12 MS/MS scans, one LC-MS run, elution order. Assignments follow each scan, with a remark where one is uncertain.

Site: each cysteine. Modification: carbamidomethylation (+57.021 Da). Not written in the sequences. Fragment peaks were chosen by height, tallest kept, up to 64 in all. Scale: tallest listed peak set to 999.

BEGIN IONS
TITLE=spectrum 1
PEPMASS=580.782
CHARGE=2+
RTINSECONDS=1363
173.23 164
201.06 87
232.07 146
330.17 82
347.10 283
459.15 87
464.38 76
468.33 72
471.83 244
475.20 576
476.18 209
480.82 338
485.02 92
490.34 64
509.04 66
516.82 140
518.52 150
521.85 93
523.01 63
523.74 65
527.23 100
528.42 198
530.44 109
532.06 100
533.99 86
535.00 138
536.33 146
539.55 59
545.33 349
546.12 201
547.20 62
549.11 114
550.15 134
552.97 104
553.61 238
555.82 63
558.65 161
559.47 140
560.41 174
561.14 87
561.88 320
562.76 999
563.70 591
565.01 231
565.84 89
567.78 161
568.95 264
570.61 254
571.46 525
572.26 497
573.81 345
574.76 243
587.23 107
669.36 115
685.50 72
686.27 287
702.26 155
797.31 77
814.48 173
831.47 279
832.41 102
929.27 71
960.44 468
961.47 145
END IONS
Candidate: SIEEQVQN[Deamidated]GR
Est. probability: 98%
Formula: C46H77N15O20; Neutral mass: 1159.549 Da
Matched peaks: 232.07 = y2 +GR; 347.10 = y3 +N[Deamidated]; 475.20 = y4 +Q; 702.26 = y6 +QV; 831.47 = y7 +E; 960.44 = y8 +E; 480.82 = y8++; 201.06 = b2 +SI; 330.17 = b3 +E; 459.15 = b4 +E; 587.23 = b5 +Q; 686.27 = b6 +V; 814.48 = b7 +Q; 929.27 = b8 +N[Deamidated]; 685.50 = y6-NH3; 669.36 = b6-NH3; 797.31 = b7-NH3; 173.23 = a2; 571.46 = p-H2O++; 476.18 = y4 M+1; 832.41 = y7 M+1; 961.47 = y8 M+1

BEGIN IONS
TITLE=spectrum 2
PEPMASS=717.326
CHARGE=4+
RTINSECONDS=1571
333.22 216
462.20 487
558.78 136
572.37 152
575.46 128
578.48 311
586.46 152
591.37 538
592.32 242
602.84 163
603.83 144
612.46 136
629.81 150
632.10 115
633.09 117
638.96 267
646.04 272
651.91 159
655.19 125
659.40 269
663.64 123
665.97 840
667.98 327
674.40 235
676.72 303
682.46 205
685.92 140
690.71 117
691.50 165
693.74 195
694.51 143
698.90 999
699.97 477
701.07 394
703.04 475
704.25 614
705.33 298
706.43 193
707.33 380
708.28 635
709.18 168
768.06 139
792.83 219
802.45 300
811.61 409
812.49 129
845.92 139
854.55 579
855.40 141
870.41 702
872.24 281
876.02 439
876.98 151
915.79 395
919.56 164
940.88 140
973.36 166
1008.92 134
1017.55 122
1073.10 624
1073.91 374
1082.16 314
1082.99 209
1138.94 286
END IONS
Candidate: EEAGEKDIPFESEEKEN[Deamidated]AELEEGTR
Est. probability: 90%
Formula: C119H184N30O52; Neutral mass: 2865.275 Da
Matched peaks: 333.22 = y3 +GTR; 462.20 = y4 +E; 591.37 = y5 +E; 704.25 = y6 +L; 638.96 = y11++; 768.06 = y13++ +EE; 811.61 = y14++ +S; 876.02 = y15++ +E; 872.24 = b8; 558.78 = b10++ +PF; 655.19 = b17+++; 1017.55 = b18++ +A; 1082.16 = b19++ +E; 1138.94 = b20++ +L; 802.45 = b21+++ or y14-H2O++; 592.32 = y5 M+1; 705.33 = y6 M+1

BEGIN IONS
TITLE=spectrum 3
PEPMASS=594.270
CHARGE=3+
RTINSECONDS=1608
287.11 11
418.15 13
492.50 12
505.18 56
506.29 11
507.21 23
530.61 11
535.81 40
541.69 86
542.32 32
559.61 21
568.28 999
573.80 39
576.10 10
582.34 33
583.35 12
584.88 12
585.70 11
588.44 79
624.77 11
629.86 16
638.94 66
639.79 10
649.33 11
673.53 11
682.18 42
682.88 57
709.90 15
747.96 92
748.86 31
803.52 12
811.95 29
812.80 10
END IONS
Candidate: GTQMSDTASHLFSN[Deamidated]GAR
Est. probability: 85%
Formula: C72H113N23O28S; Neutral mass: 1779.788 Da
Matched peaks: 747.96 = y14++; 811.95 = y15++ +Q; 541.69 = y15+++; 588.44 = p-H2O+++

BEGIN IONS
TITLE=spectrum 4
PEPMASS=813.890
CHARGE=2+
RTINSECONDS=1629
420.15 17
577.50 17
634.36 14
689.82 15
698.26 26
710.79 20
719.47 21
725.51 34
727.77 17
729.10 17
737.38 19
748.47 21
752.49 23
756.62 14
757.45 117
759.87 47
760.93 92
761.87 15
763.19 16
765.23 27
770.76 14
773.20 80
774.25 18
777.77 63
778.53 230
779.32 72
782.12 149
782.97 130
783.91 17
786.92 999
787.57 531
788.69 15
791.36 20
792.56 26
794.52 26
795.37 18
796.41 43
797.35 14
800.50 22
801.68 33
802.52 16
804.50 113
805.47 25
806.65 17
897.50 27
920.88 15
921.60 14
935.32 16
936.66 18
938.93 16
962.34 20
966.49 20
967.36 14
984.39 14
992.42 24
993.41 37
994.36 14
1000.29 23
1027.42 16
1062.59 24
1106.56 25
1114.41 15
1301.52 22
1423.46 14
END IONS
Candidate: IPN[Deamidated]GSM[Oxidation]IAGSYVTDGK
Est. probability: 30%
Neutral mass: 1625.765 Da
Matched peaks: 897.50 = y9; 1301.52 = y13; 757.45 = y15++ +PN[Deamidated]; 752.49 = y7-NH3; 992.42 = y10-H2O; 993.41 = y10-NH3; 804.50 = p-H2O++; 994.36 = y10-NH3 M+1

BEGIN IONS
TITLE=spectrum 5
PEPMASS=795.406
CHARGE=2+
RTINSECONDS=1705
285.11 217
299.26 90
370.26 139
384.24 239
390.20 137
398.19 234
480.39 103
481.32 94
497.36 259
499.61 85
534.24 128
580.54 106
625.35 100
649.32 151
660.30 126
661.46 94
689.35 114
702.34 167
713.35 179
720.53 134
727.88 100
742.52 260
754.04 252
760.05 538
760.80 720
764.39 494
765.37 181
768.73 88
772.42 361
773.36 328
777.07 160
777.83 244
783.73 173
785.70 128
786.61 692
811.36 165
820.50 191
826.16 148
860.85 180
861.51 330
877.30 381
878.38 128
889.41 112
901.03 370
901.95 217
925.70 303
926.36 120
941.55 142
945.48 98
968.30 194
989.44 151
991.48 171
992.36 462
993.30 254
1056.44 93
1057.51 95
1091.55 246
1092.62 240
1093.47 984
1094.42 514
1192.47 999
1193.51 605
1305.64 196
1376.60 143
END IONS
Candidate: VNAIVTDLN[Deamidated]DGSGSVK
Est. probability: 99%
Formula: C66H112N18O27; Neutral mass: 1588.797 Da
Matched peaks: 390.20 = y4; 534.24 = y6 +GS; 649.32 = y7 +D; 764.39 = y8 +N[Deamidated]; 877.30 = y9 +L; 992.36 = y10 +D; 1093.47 = y11 +T; 1192.47 = y12 +V; 1305.64 = y13 +I; 1376.60 = y14 +A; 285.11 = b3 +VNA; 398.19 = b4 +I; 497.36 = b5 +V; 713.35 = b7 +TD; 941.55 = b9 +LN[Deamidated]; 1056.44 = b10 +D; 480.39 = b5-NH3; 370.26 = a4; 786.61 = p-H2O++; 765.37 = y8 M+1; 878.38 = y9 M+1; 993.30 = y10 M+1; 1094.42 = y11 M+1; 1193.51 = y12 M+1

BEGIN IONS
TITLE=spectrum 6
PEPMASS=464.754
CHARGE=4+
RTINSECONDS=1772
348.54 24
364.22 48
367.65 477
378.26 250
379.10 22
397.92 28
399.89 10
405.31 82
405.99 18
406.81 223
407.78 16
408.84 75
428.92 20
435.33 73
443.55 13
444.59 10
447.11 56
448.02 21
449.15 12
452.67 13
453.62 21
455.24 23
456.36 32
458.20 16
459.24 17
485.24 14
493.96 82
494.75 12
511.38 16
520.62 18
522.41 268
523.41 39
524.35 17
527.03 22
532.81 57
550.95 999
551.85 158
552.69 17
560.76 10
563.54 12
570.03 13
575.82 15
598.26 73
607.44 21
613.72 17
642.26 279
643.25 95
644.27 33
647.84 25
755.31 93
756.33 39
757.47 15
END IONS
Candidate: HLIYDIGGGIPGDRPFK picked at isotope +1
Est. probability: 99%
Formula: C86H131N23O23; Neutral mass: 1854.987 Da (M+1 peak)
Matched peaks: 493.96 = y9++; 522.41 = y10++ +G; 550.95 = y11++ +G; 367.65 = y11+++; 607.44 = y12++ +I; 405.31 = y12+++; 364.22 = b3 +HLI; 642.26 = b5 +YD; 755.31 = b6 +I; 378.26 = b6++; 406.81 = b7++ +G; 435.33 = b8++ +G; 643.25 = b5 M+1; 756.33 = b6 M+1

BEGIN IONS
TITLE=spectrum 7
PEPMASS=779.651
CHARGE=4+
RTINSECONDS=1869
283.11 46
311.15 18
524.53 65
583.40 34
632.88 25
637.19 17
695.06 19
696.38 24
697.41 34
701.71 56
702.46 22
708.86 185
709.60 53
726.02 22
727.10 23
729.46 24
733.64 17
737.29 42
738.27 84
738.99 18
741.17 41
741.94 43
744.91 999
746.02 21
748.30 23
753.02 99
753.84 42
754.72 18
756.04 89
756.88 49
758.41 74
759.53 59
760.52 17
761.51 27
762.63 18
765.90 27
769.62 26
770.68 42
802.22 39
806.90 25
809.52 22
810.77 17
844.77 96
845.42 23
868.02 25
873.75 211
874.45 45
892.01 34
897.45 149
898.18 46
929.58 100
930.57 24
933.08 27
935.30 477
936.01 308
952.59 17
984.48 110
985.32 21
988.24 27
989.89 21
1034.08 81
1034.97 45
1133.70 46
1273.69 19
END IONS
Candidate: YFNASGAHPSGEIGEDHAPETHLIPLILK picked at isotope +2
Est. probability: 99%
Formula: C141H213N37O43; Neutral mass: 3114.575 Da (M+2 peak)
Matched peaks: 696.38 = y6; 809.52 = y7 +L; 524.53 = y9++ +TH; 892.01 = y16++; 1133.70 = y21++; 756.04 = y21+++; 873.75 = y25+++; 897.45 = y26+++ +A; 935.30 = y27+++ +N; 984.48 = y28+++ +F; 311.15 = b2 +YF; 1034.08 = b20++; 283.11 = a2; 844.77 = y24+++ or b24+++

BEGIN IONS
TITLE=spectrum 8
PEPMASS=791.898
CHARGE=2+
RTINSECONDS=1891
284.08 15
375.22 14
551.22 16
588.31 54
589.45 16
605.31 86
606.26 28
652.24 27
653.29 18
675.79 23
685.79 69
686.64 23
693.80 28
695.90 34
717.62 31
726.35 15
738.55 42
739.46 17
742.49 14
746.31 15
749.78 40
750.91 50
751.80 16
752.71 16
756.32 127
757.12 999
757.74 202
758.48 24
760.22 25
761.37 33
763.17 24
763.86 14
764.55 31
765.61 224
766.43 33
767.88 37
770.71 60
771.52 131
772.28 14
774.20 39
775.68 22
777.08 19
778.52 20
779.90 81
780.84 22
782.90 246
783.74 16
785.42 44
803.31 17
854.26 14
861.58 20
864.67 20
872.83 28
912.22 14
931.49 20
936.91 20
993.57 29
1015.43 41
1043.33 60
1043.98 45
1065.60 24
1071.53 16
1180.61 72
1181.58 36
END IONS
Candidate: MTGIN[Deamidated]GGSVLTTGFAR
Est. probability: 98%
Formula: C67H111N19O23S; Neutral mass: 1581.781 Da
Matched peaks: 652.24 = y6; 765.61 = y7 +L; 864.67 = y8 +V; 1065.60 = y11 +GGS; 1180.61 = y12 +N[Deamidated]; 1015.43 = b11-NH3; 782.90 = p-H2O++; 766.43 = y7 M+1; 1181.58 = y12 M+1

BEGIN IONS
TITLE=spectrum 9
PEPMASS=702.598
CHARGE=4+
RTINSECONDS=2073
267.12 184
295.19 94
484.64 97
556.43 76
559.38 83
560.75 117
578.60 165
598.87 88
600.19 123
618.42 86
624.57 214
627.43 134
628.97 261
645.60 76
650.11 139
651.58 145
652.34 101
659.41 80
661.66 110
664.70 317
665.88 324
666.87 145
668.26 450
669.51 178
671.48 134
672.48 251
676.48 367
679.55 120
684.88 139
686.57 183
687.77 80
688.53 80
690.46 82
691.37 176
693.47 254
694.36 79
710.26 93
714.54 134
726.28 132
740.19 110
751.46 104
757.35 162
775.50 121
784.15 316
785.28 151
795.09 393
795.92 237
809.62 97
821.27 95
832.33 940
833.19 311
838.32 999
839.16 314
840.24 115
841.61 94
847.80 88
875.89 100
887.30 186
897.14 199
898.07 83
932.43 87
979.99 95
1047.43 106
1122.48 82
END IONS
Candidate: FFENEM[Oxidation]AELIDLTEDHKPELTLR picked at isotope +1
Est. probability: 99%
Formula: C124H192N30O42S; Neutral mass: 2806.363 Da (M+1 peak)
Matched peaks: 784.15 = y13++; 897.14 = y15++ +LI; 757.35 = y19+++; 795.09 = y20+++ +N; 838.32 = y21+++ +E; 295.19 = b2 +FF; 267.12 = a2

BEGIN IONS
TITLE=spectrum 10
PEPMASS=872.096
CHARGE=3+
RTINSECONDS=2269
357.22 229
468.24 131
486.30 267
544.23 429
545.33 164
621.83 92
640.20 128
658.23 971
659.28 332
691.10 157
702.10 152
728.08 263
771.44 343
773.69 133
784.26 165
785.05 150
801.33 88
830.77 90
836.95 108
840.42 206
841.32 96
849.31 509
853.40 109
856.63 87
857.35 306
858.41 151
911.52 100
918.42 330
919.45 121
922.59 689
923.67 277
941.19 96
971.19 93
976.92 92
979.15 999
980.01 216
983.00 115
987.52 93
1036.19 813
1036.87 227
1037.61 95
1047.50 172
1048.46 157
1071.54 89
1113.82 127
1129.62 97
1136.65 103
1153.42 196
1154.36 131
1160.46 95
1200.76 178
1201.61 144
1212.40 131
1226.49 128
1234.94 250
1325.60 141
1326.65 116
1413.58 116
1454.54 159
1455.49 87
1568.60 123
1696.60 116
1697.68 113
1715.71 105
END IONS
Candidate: TLEEAPDTPEEIEIEFLN[Deamidated]GEPIK
Est. probability: 98%
Formula: C116H180N24O44; Neutral mass: 2613.266 Da
Matched peaks: 357.22 = y3 +PIK; 486.30 = y4 +E; 658.23 = y6 +N[Deamidated]G; 771.44 = y7 +L; 918.42 = y8 +F; 1047.50 = y9 +E; 1160.46 = y10 +I; 702.10 = y12++ +IE; 830.77 = y14++ +EE; 987.52 = y17++ +DTP; 1036.19 = y18++ +P; 1071.54 = y19++ +A; 1200.76 = y21++ +EE; 544.23 = b5; 857.35 = b8 +PDT; 1212.40 = b11 +PEE; 1325.60 = b12 +I; 1454.54 = b13 +E; 728.08 = b13++; 784.26 = b14++ +I; 849.31 = b15++ +E; 922.59 = b16++ +F; 979.15 = b17++ +L; 1129.62 = b20++ +N[Deamidated]GE; 468.24 = y4-H2O; 640.20 = y6-H2O; 545.33 = b5 M+1; 659.28 = y6 M+1; 858.41 = b8 M+1; 919.45 = y8 M+1; 1326.65 = b12 M+1; 1455.49 = b13 M+1

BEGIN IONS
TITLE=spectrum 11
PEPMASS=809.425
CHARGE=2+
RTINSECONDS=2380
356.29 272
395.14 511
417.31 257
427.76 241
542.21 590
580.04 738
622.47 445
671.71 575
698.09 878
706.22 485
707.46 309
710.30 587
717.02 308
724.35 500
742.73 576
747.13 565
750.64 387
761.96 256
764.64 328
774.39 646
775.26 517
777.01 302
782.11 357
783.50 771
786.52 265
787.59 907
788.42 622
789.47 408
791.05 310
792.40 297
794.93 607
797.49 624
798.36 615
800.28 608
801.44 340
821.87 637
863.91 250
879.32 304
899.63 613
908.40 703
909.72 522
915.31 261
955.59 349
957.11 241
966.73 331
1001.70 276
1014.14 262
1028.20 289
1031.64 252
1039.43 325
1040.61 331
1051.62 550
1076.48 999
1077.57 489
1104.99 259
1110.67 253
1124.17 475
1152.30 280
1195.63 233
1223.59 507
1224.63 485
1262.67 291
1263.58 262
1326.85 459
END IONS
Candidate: none found
Neutral mass: 1616.835 Da

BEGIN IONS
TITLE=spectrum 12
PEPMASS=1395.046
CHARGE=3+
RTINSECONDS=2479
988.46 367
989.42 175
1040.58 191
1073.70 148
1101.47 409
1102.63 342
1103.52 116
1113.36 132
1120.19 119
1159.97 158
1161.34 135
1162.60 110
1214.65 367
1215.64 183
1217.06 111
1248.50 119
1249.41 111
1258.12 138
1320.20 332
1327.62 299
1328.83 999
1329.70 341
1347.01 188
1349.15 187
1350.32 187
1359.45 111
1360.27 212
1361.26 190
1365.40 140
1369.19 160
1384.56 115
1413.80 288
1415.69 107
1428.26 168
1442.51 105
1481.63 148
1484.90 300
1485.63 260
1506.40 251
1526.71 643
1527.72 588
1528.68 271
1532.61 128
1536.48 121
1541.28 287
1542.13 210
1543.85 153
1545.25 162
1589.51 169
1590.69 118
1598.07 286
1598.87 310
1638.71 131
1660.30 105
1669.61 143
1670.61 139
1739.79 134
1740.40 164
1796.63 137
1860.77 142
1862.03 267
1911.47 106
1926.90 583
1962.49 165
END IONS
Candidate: KPVEFEDVEVQILPDEVLLESDDSEIIIDQGDLEAIK picked at isotope +1
Est. probability: 90%
Formula: C185H297N41O68; Neutral mass: 4182.116 Da (M+1 peak)
Matched peaks: 988.46 = y9; 1101.47 = y10 +I; 1214.65 = y11 +I; 1327.62 = y12 +I; 1543.85 = y14 +SE; 1860.77 = y17 +SDD; 1328.83 = y24++; 1669.61 = y30++; 1413.80 = b12; 1526.71 = b13 +L; 1040.58 = b18++; 1320.20 = b23++; 1428.26 = b25++ +SE; 1484.90 = b26++ +I; 1541.28 = b27++ +I; 1598.07 = b28++ +I; 1862.03 = b33++; 1926.90 = b34++ +E; 989.42 = y9 M+1; 1102.63 = y10 M+1; 1215.64 = y11 M+1; 1527.72 = b13 M+1

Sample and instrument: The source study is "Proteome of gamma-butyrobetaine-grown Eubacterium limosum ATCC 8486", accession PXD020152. The sample was prepared from Eubacterium limosum. Recorded for this sample: strain: ATCC 8486; genome: CP019962.1; material: cells; treatment: gamma-butyrobetaine as growth substrate; dose: 50 mM; medium: defined anaerobic low salt medium. Proteolysis: trypsin. For these measurements the instrument was Orbitrap Fusion. Fragment m/z values are accurate only to about 0.5.